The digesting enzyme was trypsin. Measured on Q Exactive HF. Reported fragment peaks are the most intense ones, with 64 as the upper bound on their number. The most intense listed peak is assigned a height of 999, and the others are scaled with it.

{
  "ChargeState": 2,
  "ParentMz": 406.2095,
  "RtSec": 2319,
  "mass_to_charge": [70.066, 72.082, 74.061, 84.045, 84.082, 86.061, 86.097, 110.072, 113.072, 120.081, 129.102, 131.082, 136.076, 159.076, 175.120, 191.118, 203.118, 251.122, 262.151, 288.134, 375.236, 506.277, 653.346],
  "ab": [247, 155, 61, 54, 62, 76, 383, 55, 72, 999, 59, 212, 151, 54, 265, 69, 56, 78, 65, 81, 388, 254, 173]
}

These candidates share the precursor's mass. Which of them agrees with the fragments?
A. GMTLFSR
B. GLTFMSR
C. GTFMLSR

C; GTFMLSR.

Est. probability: 0.99
Peak identities:
74.061  immonium T
86.097  immonium L/I
120.081  immonium F
131.082  a2
159.076  b2
175.120  y1
262.151  y2
288.134  b3-H2O
375.236  y3
506.277  y4
653.346  y5